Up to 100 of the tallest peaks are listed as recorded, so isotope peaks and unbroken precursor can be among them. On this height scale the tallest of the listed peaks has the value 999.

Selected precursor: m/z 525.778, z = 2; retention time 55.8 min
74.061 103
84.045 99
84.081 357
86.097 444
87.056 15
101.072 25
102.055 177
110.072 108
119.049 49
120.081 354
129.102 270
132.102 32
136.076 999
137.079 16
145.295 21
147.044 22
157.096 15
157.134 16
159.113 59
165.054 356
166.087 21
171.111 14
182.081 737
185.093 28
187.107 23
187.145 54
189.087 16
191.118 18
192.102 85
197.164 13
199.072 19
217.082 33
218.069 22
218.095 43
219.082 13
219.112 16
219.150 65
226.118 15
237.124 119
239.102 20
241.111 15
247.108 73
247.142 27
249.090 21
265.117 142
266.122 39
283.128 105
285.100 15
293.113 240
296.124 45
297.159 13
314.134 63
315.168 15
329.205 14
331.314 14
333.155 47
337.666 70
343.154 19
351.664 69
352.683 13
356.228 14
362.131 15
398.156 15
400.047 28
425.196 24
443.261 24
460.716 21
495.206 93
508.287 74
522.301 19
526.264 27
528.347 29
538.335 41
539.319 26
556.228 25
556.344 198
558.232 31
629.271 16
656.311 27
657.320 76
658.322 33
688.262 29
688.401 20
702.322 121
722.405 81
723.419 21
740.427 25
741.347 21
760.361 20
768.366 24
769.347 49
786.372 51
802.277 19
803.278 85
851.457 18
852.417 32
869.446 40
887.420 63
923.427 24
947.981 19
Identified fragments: imm Y 136.08, y1 182.08, imm L/I 86.10, imm K-NH3 84.08, y2-H2O 293.11, b5 556.34, imm E 102.06, imm E-H2O 84.05, y4 495.21, PSE internal 314.13, PSE-H2O internal 296.12, b5-H2O 538.34, a5 528.35, b5-NH3 539.32, b7 740.43, b4 443.26, b8-H2O 851.46, imm Y+i 137.08, imm N 87.06, LNS internal 315.17, y3 398.16, b3 356.23
Sequences that fit:
1) KLNSLPSEY (prob. 99%)
PTMs: none | Formula: C47H75N11O16 | Explained intensity: 49% | Backbone bonds with an ion: 6 of 8 | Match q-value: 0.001 | Organism: Homo sapiens

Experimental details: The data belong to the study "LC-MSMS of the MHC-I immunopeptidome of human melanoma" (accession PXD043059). Organism of origin: Homo sapiens. Sample details: extract: MHC class I immunoprecipitated peptides. The analysis was done without digesting the sample with a protease. Data acquired on orbitrap.